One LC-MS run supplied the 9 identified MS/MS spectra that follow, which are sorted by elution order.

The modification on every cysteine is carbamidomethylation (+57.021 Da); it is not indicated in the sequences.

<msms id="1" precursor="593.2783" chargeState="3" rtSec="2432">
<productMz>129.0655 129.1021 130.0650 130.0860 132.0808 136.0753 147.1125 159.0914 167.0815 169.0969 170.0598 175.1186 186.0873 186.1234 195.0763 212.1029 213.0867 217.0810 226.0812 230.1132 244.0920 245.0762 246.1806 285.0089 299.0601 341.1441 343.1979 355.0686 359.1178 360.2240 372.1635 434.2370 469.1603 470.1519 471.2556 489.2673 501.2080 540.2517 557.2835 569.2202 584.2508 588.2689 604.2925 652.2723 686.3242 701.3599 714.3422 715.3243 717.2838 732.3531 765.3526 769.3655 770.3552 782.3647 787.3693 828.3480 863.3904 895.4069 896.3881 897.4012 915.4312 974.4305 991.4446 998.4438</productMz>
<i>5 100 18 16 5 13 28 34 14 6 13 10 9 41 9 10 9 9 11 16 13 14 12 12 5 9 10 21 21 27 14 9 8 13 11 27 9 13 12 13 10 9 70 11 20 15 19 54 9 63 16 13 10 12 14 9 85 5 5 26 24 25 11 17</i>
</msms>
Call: GKWGQETQMQDENVK - 99%
Matched intensity: 71%
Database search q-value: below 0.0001
Stretches of unproven order: G1-K2, W3-Q5
Ion assignments: 129.1021 y1-H2O, 130.0860 y1-NH3, 147.1125 y1, 159.0914 immonium W, 169.0969 b2-NH3, 186.0873 int(GQ), 186.1234 b2, 212.1029 int(TQ-H2O), 217.0810 int(DE-CO), 230.1132 int(TQ), 244.0920 int(QD), 245.0762 int(DE), 246.1806 y2, 343.1979 y3-NH3, 359.1178 int(DEN), 360.2240 y3, 372.1635 int(WGQ), 471.2556 y4-H2O, 489.2673 y4, 501.2080 int(WGQE), 540.2517 b5-NH3, 557.2835 b5, 604.2925 y5, 686.3242 b6, 714.3422 y6-H2O, 715.3243 y6-NH3, 732.3531 y6, 769.3655 b7-H2O, 787.3693 b7, 863.3904 y7, 915.4312 b8, 974.4305 y8-NH3, 991.4446 y8

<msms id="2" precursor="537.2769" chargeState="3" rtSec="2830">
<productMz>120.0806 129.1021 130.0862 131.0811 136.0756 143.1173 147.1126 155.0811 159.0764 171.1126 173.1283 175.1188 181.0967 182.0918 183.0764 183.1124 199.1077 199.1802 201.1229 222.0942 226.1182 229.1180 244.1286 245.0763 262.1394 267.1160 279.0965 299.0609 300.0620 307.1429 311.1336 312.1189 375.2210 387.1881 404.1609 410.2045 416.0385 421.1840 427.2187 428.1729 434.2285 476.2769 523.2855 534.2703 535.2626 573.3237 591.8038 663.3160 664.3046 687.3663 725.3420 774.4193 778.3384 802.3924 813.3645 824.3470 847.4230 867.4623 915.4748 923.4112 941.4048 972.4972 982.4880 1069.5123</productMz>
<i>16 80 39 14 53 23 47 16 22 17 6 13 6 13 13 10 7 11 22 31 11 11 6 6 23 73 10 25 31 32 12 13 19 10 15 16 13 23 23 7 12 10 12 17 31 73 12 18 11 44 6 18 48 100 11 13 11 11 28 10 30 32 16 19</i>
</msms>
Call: QAEVLSDSQDKYVK - 90%
Matched intensity: 31%
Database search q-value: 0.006
Stretches of unproven order: Q1-V4, S8-V13
Ion assignments: 129.1021 y1-H2O, 130.0862 y1-NH3, 136.0756 immonium Y, 147.1126 y1, 182.0918 b2-H2O, 183.0764 b2-NH3, 311.1336 b3-H2O, 312.1189 b3-NH3, 410.2045 b4-H2O, 434.2285 y7++, 523.2855 b5-H2O, 535.2626 y9++, 591.8038 y10++, 725.3420 b7-H2O, 813.3645 b8-NH3, 867.4623 y7, 941.4048 b9-NH3, 982.4880 y8, 1069.5123 y9

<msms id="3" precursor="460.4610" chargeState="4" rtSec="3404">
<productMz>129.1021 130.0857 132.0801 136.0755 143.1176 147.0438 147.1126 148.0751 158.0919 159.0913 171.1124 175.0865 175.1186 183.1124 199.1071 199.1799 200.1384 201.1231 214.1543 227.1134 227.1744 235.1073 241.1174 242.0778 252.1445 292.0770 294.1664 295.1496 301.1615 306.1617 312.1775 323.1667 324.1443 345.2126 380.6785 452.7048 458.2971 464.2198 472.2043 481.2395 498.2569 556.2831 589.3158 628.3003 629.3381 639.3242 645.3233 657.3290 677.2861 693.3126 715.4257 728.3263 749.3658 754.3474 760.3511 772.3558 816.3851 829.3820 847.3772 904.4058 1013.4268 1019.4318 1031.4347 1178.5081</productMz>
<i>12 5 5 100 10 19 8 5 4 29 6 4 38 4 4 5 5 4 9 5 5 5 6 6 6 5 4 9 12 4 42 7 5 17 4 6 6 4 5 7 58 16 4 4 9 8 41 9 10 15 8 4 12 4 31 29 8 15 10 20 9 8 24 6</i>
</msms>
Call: YGSRPTGTDGSDFWHR - 99%
Matched intensity: 59%
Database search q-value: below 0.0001
Stretches of unproven order: Y1-R4, P5-T8
Ion assignments: 136.0755 immonium Y, 158.0919 y1-NH3, 159.0913 immonium W, 171.1124 int(PT-CO), 175.1186 y1, 199.1071 int(PT), 241.1174 y3-NH3++, 294.1664 y2-H2O, 295.1496 y2-NH3, 301.1615 int(GSR), 312.1775 y2, 323.1667 y4++, 324.1443 int(WH), 380.6785 y5++, 452.7048 y7++, 464.2198 b4, 472.2043 int(PTGTD), 498.2569 y3, 628.3003 y4-NH3, 645.3233 y4, 760.3511 y5, 829.3820 y6-H2O, 847.3772 y6, 904.4058 y7, 1019.4318 y8

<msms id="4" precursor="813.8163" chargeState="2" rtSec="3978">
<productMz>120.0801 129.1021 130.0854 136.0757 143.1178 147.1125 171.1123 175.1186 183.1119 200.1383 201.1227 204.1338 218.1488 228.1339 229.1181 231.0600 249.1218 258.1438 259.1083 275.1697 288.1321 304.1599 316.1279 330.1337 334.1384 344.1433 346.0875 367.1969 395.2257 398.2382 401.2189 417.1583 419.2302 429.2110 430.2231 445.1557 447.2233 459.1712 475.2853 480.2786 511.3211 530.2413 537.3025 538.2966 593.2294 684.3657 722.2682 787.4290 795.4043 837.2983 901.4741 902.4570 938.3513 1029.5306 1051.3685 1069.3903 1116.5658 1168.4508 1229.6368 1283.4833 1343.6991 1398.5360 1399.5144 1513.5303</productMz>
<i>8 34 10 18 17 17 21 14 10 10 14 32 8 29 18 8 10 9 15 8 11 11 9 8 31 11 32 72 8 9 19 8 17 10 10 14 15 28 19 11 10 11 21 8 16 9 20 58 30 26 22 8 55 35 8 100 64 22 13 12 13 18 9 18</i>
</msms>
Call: IDDDVMTDECEER - 99%
Matched intensity: 33%
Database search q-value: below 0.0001
Stretches of unproven order: C10-E11
Ion assignments: 175.1186 y1, 201.1227 a2, 229.1181 b2, 304.1599 y2, 344.1433 b3, 346.0875 int(DDD), 445.1557 int(DDDV), 459.1712 b4, 593.2294 y4, 722.2682 y5, 837.2983 y6, 938.3513 y7, 1051.3685 y8-H2O, 1069.3903 y8, 1168.4508 y9, 1283.4833 y10, 1513.5303 y12
Probably co-isolated: AVLNLSGANPSQTVQK/2 at m/z 813.94, with 147.1125 y1, 171.1123 b2, 275.1697 y2, 398.2382 b4, 475.2853 y4, 511.3211 b5, 787.4290 y7, 901.4741 y8, 1029.5306 y10, 1116.5658 y11, 1229.6368 y12

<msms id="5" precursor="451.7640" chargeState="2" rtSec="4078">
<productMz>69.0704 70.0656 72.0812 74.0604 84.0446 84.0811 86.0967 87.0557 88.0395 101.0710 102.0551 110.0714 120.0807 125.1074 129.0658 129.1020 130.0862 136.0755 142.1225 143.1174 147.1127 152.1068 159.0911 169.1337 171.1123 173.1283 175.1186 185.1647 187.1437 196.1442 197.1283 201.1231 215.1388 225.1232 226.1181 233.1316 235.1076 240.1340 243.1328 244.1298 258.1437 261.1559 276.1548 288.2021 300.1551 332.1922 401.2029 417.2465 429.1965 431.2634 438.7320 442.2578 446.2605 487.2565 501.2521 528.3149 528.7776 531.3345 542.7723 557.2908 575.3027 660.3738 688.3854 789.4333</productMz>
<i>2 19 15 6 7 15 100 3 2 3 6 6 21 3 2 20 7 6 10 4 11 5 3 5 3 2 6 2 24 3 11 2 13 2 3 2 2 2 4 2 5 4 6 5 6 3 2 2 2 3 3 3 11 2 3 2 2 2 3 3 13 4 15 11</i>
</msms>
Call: LTIEGLEK - 99%
Matched intensity: 64%
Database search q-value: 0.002
Stretches of unproven order: G5-L6
Ion assignments: 74.0604 immonium T, 84.0446 immonium E-H2O, 84.0811 immonium K-NH3, 86.0967 immonium L/I, 102.0551 immonium E, 129.1020 y1-H2O, 130.0862 y1-NH3, 143.1174 int(GL-CO), 147.1127 y1, 171.1123 int(GL), 187.1437 a2, 197.1283 b2-H2O, 215.1388 b2, 225.1232 int(IE-H2O), 243.1328 int(IE), 258.1437 y2-H2O, 276.1548 y2, 300.1551 int(IEG), 401.2029 int(TIEG), 429.1965 int(EGLE), 446.2605 y4, 557.2908 y5-H2O, 575.3027 y5, 688.3854 y6, 789.4333 y7

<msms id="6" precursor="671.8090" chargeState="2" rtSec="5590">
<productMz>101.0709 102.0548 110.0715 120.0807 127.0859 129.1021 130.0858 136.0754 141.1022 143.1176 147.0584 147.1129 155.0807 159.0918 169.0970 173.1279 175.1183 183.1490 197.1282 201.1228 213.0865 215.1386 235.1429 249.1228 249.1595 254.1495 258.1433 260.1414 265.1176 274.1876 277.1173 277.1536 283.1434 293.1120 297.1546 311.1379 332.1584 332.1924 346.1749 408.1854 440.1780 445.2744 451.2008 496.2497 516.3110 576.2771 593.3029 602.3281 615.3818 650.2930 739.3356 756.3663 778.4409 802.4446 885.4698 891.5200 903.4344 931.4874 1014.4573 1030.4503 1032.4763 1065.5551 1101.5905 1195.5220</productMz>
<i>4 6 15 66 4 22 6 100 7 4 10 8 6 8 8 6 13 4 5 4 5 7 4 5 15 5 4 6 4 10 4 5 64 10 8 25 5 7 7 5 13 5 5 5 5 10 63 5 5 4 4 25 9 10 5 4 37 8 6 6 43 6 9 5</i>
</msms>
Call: FYEFYPAYSR - 99%
Matched intensity: 66%
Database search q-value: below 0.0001
Stretches of unproven order: F1-Y2, A7-S9
Ion assignments: 102.0548 immonium E, 120.0807 immonium F, 136.0754 immonium Y, 141.1022 int(PA-CO), 169.0970 int(PA), 175.1183 y1, 249.1228 int(EF-CO), 265.1176 int(YE-CO), 277.1173 int(EF), 283.1434 a2, 293.1120 int(YE), 297.1546 y5++, 311.1379 b2, 332.1584 int(YPA), 408.1854 y3-NH3, 440.1780 b3, 496.2497 y4, 576.2771 y5-NH3, 593.3029 y5, 739.3356 y6-NH3, 756.3663 y6, 903.4344 y7, 1014.4573 y8-H2O, 1032.4763 y8

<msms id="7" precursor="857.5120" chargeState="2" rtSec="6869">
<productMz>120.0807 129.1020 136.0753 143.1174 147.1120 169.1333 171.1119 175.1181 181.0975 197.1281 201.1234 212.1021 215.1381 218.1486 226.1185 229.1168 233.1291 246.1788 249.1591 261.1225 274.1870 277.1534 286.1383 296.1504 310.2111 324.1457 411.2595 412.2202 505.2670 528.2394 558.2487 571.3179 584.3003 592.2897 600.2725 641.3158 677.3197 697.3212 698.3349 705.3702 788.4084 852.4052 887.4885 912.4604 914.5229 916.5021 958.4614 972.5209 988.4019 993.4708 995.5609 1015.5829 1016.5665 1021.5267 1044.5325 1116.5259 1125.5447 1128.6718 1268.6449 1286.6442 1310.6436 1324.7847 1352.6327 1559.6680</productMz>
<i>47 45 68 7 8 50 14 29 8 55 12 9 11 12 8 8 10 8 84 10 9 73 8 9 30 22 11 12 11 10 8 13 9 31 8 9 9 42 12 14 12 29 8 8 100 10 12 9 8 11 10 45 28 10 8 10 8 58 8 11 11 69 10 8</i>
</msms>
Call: YIIPVLTPTNVTAIAK - 90%
Matched intensity: 47%
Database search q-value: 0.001
Stretches of unproven order: Y1-I2, P4-V5, P8-I14
Ion assignments: 129.1020 y1-H2O, 136.0753 immonium Y, 147.1120 y1, 201.1234 y2-NH3, 218.1486 y2, 249.1591 a2, 277.1534 b2, 310.2111 int(IPV), 411.2595 int(PVLT), 412.2202 int(PTNV), 584.3003 int(PTNVTA), 914.5229 y9, 1015.5829 y10, 1128.6718 y11, 1324.7847 y13

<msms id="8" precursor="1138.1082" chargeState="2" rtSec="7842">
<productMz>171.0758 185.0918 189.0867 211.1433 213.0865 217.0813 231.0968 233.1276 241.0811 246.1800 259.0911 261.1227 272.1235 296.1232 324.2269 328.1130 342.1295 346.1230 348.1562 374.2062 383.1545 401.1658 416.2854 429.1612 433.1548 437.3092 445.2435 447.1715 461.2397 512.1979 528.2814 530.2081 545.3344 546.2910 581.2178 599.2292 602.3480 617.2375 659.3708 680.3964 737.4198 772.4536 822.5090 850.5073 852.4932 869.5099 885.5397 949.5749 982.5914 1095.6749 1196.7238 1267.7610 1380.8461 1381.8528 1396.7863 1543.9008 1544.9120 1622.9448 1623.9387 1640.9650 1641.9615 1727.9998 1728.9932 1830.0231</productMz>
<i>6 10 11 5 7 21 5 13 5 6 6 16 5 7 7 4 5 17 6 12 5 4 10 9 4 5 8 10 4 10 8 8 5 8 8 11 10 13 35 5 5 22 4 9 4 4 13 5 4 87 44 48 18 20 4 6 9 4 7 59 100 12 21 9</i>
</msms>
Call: SEETTSPYLATPLLLGGEGIVK - 99%
Matched intensity: 85%
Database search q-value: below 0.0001
Stretches of unproven order: S1-E2, P12-L13, G17-E18, G19-I20, V21-K22
Ion assignments: 185.0918 int(SP), 189.0867 a2, 211.1433 int(PL), 213.0865 int(ET-H2O), 217.0813 b2, 231.0968 int(ET), 233.1276 int(PY-CO), 241.0811 int(EE-H2O), 246.1800 y2, 259.0911 int(EE), 261.1227 int(PY), 324.2269 int(PLL), 328.1130 b3-H2O, 346.1230 b3, 348.1562 int(SPY), 374.2062 int(PYL), 416.2854 y4, 429.1612 b4-H2O, 437.3092 int(PLLL), 445.2435 int(PYLA), 447.1715 b4, 461.2397 int(SPYL), 530.2081 b5-H2O, 546.2910 int(PYLAT), 602.3480 y6, 617.2375 b6-H2O, 659.3708 y7, 772.4536 y8, 885.5397 y9, 1095.6749 y11, 1196.7238 y12, 1267.7610 y13, 1380.8461 y14, 1381.8528 y14 isotope, 1543.9008 y15, 1544.9120 y15 isotope, 1622.9448 y16-H2O, 1623.9387 y16-NH3, 1640.9650 y16, 1641.9615 y16 isotope, 1727.9998 y17, 1728.9932 y17 isotope

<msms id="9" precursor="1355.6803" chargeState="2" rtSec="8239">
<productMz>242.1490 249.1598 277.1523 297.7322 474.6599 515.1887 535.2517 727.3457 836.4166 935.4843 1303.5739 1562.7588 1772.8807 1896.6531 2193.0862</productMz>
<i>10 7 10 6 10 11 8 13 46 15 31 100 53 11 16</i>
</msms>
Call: YLLQYQEPIPCEQLVSTLCDIK - 90%
Matched intensity: 83%
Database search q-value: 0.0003
Stretches of unproven order: Y1-L2, L3-Q4, Y5-E7, P8-I9, P10-L14, S16-L18, C19-K22
Ion assignments: 242.1490 int(LQ), 249.1598 a2, 277.1523 b2, 515.1887 int(PCEQ), 535.2517 y4, 727.3457 int(PCEQLV), 836.4166 y7, 935.4843 y8, 1562.7588 y13, 1772.8807 y15, 2193.0862 y18

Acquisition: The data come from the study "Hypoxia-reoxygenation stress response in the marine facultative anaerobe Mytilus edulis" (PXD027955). The sample analysed here came from Mytilus edulis. Digestive gland mitochondria; Pro-Q Diamond phosphoprotein enrichment; short SDS-PAGE, in-gel reduction, alkylation, trypsin digestion, StageTip cleanup; nano-LC reversed phase ESI-MS/MS on Q Exactive Plus, label-free. The sample: material: digestive gland mitochondria; extract: phosphoprotein enrichment; treatment: hypoxia-reoxygenation (10 min anoxia, 15 min reoxygenation). Enzyme used for proteolysis: trypsin.